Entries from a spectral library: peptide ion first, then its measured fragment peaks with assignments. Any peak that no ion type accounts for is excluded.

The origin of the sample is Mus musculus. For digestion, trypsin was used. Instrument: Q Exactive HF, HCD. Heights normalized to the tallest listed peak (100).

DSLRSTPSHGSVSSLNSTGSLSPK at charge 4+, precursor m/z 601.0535
110.07;34 "immonium H"
129.10;23 "y1-H2O"
130.09;10 "y1-NH3"
147.11;26 "y1"
228.13;12 "internal-LN"
244.17;62 "y2"
331.20;27 "y3"
491.24;12 "b9++"
519.75;21 "b10++"
531.32;14 "y5"
554.26;23 "b11-H2O++"
563.27;50 "b11++"
588.34;86 "y6"
603.80;37 "b12-H2O++"
612.80;39 "b12++"
647.31;49 "b13-H2O++"
656.32;36 "b13++"
689.38;34 "y7"
690.83;100 "b14-H2O++"
699.83;41 "b14++"
747.37;34 "b15-H2O++"
756.37;12 "b15++"
776.42;34 "y8"
813.40;23 "b16++"
873.43;13 "y9-NH3"
890.46;23 "y9"
Confidence in the match: firm, 99%

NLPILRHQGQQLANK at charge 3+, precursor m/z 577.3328
101.07;7 "immonium Q"
110.07;10 "immonium H"
129.10;20 "y1-H2O"
130.09;9 "y1-NH3"
147.11;13 "y1"
200.14;100 "a2"
228.13;13 "b2"
261.16;11 "y2"
332.19;8 "y3"
501.62;36 "y13+++"
617.39;5 "internal-PILRH"
646.86;18 "y11++"
703.41;10 "y12++"
703.91;10 "y12++ isotope"
743.42;16 "y13-NH3++"
745.44;5 "internal-PILRHQ"
751.93;94 "y13++"
758.41;6 "y7"
Confidence in the match: firm, 99%

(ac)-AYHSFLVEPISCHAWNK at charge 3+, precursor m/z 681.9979
102.06;47 "immonium E"
110.07;66 "immonium H"
120.08;45 "immonium F"
129.10;38 "y1-H2O"
130.09;18 "y1-NH3"
136.08;58 "immonium Y"
147.11;36 "y1"
201.12;20 "internal-IS"
261.16;16 "y2"
414.18;27 "b3"
447.24;15 "y3"
501.21;32 "b4"
518.27;20 "y4"
528.26;41 "y9++"
609.28;18 "internal-PISCHA"
630.27;39 "b5-H2O"
648.28;53 "b5"
655.33;14 "y5"
761.36;100 "b6"
763.38;13 "y13-H2O++"
845.37;60 "y7"
860.43;49 "b7"
958.46;21 "y8"
989.47;50 "b8"
1055.51;47 "y9"
Confidence in the match: firm, 99%

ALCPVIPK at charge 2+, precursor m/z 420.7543
129.10;22 "y1-H2O"
130.09;12 "y1-NH3"
147.11;19 "y1"
157.13;100 "a2"
169.13;5 "internal-PV-CO"
185.13;43 "b2"
189.11;17 "internal-LC-CO"
197.13;17 "internal-PV"
201.07;6 "internal-CP"
217.10;6 "internal-LC"
226.15;15 "y2-H2O"
244.17;82 "y2"
277.19;17 "y5++"
300.14;36 "internal-CPV"
310.21;6 "internal-PVI"
357.25;11 "y3"
413.22;14 "internal-LCPV"
553.37;19 "y5"
656.38;22 "y6"
Confidence in the match: firm, 99%